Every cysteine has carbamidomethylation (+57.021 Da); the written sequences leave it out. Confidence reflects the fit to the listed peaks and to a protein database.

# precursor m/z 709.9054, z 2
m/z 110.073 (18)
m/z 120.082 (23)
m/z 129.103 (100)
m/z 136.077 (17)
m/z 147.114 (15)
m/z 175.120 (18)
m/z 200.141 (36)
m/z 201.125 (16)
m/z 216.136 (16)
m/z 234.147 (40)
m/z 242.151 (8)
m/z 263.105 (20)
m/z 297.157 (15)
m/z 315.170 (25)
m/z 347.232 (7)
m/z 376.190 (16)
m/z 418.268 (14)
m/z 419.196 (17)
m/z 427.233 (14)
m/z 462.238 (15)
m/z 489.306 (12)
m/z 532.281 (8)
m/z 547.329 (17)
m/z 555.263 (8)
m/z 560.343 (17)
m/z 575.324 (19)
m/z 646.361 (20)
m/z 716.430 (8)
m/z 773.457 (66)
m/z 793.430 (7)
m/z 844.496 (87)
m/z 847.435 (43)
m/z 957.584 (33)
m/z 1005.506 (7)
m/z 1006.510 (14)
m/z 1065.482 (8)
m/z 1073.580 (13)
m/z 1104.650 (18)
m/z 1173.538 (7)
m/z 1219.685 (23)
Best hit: AKDFLAGGVAAAISK (prob. 0.99)
Formula: C64H107N17O19
Mass error: +2.3 ppm
Matched intensity: 78%
Cleavages seen: 12 of 14
Observed mass: 1417.796 Da
Order not fixed by the main ion series: A1-K2, G8-V9
Ions assigned: 129.103 -> y1-H2O | 844.496 -> y10 | 773.457 -> y9 | 234.147 -> y2 | 200.141 -> b2 | 957.584 -> y11 | 315.170 -> b3 | 120.082 -> imm(F) | 1219.685 -> y13 | 263.105 -> internal DF | 646.361 -> b6 | 575.324 -> b5 | 1104.650 -> y12 | 547.329 -> a5 | 560.343 -> y6 | 201.125 -> internal IS | 376.190 -> internal DFL | 216.136 -> y2-H2O | 147.114 -> y1 | 462.238 -> b4 | 297.157 -> b3-H2O | 418.268 -> y4 | 489.306 -> y5 | 242.151 -> internal LAG | 716.430 -> y8 | 347.232 -> y3

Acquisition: Sample source (organism): Homo sapiens. How were the ions fragmented? By HCD.